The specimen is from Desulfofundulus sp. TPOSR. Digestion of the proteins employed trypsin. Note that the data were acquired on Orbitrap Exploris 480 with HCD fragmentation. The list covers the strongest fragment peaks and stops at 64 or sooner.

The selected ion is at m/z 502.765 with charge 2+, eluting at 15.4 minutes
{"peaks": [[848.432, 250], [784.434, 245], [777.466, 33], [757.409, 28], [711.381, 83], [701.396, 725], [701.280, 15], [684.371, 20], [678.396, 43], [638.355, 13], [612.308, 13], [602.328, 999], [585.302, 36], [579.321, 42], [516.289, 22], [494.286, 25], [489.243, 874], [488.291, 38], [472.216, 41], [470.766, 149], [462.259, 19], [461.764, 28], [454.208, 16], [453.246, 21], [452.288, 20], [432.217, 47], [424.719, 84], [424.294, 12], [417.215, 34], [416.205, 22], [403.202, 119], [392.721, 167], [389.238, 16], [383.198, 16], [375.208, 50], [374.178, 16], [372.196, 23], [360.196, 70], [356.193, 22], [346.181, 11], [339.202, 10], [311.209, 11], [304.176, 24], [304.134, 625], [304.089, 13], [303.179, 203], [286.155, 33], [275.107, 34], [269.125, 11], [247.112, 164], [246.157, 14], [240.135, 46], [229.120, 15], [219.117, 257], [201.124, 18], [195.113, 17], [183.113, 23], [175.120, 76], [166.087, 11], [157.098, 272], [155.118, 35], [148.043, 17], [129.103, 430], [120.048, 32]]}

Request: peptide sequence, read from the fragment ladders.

A precursor at m/z 502.765 with charge 2+ means a neutral mass of 1003.515 Da.

y series (read from the C-terminus; start 19.018, water plus a proton):
y1 175.120: +156.102 = R
y2 303.179: +128.059 = Q
y3 432.217: +129.038 = E
y4 489.243: +57.026 = G
y5 602.328: +113.085 = L/I
y6 701.396: +99.068 = V
y7 848.432: +147.036 = M(+15.99)
Remainder from the last y ion to MH+: 156.09 = a gap that may be R, or G + V (this step gives no order)

b ladder as read from the N-terminus, with a proton (1.007) as the base:
b? 157.098: +156.091 = a gap that may be R, or G + V (this step gives no order)
b? 304.134: +147.036 = M(+15.99)
b? 403.202: +99.068 = V
b? 516.289: +113.087 = L/I

Reading, N- to C-terminus: [156.091]M(ox)VLGEQR (unresolved stretches are given as masses). Read L as L or I.

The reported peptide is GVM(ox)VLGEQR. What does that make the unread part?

GV weighs 156.090, for the gap of 156.091.
Its calculated mass is 1003.512 Da, and the precursor gives 1003.515.

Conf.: high, 99%
Fragment annotation: 175.120 is y1; 303.179 is y2; 432.217 is y3; 489.243 is y4; 602.328 is y5; 701.396 is y6; 848.432 is y7; 424.719 is y7^2; 157.098 is b2; 304.134 is b3; 403.202 is b4; 516.289 is b5; 286.155 is y2-NH3; 472.216 is y4-NH3; 585.302 is y5-NH3; 684.371 is y6-NH3; 784.434 is y7-CH4SO; 392.721 is y7-CH4SO^2; 416.205 is y7-NH3^2; 240.135 is b3-CH4SO; 339.202 is b4-CH4SO; 452.288 is b5-CH4SO; 638.355 is b7-CH4SO; 129.103 is a2; 375.208 is a4; 488.291 is a5; 470.766 is precursor-CH4SO^2; 219.117 is VM(ox)-CO internal; 247.112 is VM(ox) internal; 346.181 is VM(ox)V internal; 360.196 is M(ox)VL internal; 417.215 is M(ox)VLG internal